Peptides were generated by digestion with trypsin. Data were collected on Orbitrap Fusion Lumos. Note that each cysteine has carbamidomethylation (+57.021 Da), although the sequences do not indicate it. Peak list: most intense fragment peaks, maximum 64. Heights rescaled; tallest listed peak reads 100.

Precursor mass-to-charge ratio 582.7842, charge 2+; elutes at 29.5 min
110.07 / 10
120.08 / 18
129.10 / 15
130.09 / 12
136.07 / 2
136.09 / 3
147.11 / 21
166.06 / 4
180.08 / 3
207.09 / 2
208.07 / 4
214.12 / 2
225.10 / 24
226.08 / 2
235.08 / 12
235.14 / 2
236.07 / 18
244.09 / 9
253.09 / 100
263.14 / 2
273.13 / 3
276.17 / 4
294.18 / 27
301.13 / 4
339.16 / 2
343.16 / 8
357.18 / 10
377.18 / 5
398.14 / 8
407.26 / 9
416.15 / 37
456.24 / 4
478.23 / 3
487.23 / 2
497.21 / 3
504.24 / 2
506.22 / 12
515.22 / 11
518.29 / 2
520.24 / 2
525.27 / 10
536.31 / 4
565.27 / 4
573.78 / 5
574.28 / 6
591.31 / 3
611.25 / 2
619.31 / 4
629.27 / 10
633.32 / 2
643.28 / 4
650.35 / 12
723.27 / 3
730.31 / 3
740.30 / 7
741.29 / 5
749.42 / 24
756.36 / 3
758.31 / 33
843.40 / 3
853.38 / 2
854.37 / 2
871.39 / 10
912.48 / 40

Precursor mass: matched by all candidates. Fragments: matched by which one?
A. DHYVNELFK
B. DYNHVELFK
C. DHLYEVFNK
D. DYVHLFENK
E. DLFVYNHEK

Answer: A
The b and y ions that match come to 14 for A, 8 for B, 4 for C, 4 for D and 2 for E.

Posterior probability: 0.99
Ion assignments:
110.07 → immonium H
120.08 → immonium F
129.10 → y1-H2O
130.09 → y1-NH3
136.07 → immonium Y
147.11 → y1
214.12 → int. VN
225.10 → a2
226.08 → int. NE-H2O
235.08 → b2-H2O
235.14 → int. YV-CO
244.09 → int. NE
253.09 → b2
263.14 → int. YV
273.13 → int. HY-CO
276.17 → y2-H2O
294.18 → y2
301.13 → int. HY
339.16 → int. NEL-H2O
343.16 → int. VNE
357.18 → int. NEL
377.18 → int. YVN
398.14 → b3-H2O
407.26 → y3
416.15 → b3
456.24 → int. VNEL
487.23 → a4
497.21 → b4-H2O
504.24 → int. NELF
506.22 → int. YVNE
515.22 → b4
518.29 → y4-H2O
525.27 → y8++
536.31 → y4
573.78 → parent-H2O++
574.28 → parent-H2O++ iso1
611.25 → b5-H2O
629.27 → b5
633.32 → y5-NH3
650.35 → y5
730.31 → a6
740.30 → b6-H2O
749.42 → y6
758.31 → b6
843.40 → a7
853.38 → b7-H2O
854.37 → b7-NH3
871.39 → b7
912.48 → y7